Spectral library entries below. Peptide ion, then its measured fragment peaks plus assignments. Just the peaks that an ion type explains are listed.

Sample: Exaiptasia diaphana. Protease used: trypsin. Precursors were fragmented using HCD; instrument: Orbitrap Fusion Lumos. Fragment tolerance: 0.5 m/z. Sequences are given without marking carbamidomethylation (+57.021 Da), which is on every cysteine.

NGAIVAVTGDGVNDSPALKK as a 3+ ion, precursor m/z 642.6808
129.2: 45 = y1-H2O
147.2: 19 = y1
172.1: 53 = b2
215.2: 20 = a3
226.2: 24 = b3-NH3
243.2: 100 = b3
275.2: 17 = y2
356.3: 25 = b4
556.4: 30 = y5
601.0: 19 = y12 2+
625.4: 17 = b7
651.6: 51 = y13 2+
700.8: 21 = y14 2+
736.7: 40 = y15 2+
786.3: 38 = y16 2+
842.8: 17 = y17 2+
872.6: 43 = y8
873.6: 21 = y8 isotope
1028.7: 34 = y10
1029.7: 18 = y10 isotope
1200.7: 36 = y12
1201.7: 21 = y12 isotope
1301.8: 39 = y13
1302.7: 23 = y13 isotope
Confidence: secure, 99%

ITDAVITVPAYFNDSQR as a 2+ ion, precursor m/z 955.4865
120.2: 8 = immonium F
197.2: 7 = b2-H2O
215.2: 8 = b2
286.2: 7 = y2-NH3
330.2: 9 = b3
390.2: 12 = y3
401.3: 13 = b4
500.4: 16 = b5
912.5: 7 = y7-NH3
1080.5: 8 = y9-NH3
1097.6: 100 = y9
1098.5: 45 = y9 isotope
1196.6: 16 = y10
1197.6: 9 = y10 isotope
1297.7: 25 = y11
1298.7: 16 = y11 isotope
1410.7: 18 = y12
1411.8: 10 = y12 isotope
Confidence: secure, 99%

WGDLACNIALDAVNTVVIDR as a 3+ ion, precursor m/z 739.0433
175.1: 47 = y1
244.2: 28 = b2
403.3: 30 = y3
502.3: 64 = y4
601.4: 42 = y5
702.5: 45 = y6
798.5: 28 = y7-H2O
816.5: 100 = y7
897.5: 28 = y8-H2O
915.6: 35 = y8
930.5: 36 = b8
986.5: 31 = y9 or y18 2+
1001.5: 34 = b9
1101.6: 36 = y10
1102.6: 30 = y10 isotope
Confidence: secure, 99%